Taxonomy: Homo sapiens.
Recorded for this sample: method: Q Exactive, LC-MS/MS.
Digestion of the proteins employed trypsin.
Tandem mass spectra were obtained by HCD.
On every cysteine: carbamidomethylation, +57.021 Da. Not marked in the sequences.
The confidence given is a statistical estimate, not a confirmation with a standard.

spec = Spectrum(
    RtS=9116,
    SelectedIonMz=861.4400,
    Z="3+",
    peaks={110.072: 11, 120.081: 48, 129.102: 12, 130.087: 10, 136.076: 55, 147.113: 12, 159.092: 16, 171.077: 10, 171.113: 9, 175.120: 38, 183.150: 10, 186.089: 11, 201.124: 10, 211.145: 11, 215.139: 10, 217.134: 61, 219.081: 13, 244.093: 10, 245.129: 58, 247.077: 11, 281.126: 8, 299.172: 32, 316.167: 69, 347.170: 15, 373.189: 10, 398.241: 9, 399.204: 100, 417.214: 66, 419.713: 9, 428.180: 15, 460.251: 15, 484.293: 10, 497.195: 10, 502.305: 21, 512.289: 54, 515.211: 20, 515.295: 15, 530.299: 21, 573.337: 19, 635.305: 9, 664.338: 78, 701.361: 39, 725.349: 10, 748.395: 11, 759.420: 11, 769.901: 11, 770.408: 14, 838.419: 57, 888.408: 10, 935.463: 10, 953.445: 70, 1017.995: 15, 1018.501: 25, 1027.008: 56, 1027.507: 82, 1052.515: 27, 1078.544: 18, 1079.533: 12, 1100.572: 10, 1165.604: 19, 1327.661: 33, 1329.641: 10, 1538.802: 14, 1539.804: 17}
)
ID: PFATIPSNESPLYLVN[Deamidated]HGESGPVR (confidence 99%)
Modified residues: deamidation on N16
Monoisotopic mass: 2581.2813 Da
Precursor mass error: +6.5 ppm
Share of listed intensity explained: 71%
Measured neutral mass: 2581.298 Da
Stretches of unproven order: P1-F2, P6-S10, P11-Y13, G18-E19, S20-V23
Annotation: y1 (175.120), y5 (515.295), y7 (701.361), y8 (838.419), y8^2+ (419.713), y9 (953.445), y10 (1052.515), y11 (1165.604), y14 (1538.802), y14^2+ (769.901), y19^2+ (1027.008), b2 (245.129), b3 (316.167), b4 (417.214), b5 (530.299), y19-H2O^2+ (1017.995), y19-NH3^2+ (1018.501), b4-H2O (399.204), b5-H2O (512.289), a2 (217.134), a5 (502.305), int(IP-CO) (183.150), int(IP) (211.145), int(TI) (215.139), int(NE) (244.093), int(PSNE) (428.180), int(PSNES) (515.211), H immonium (110.072), F immonium (120.081), Y immonium (136.076), y14^2+ 13C (770.408), y19^2+ 13C (1027.507), y14 13C (1539.804)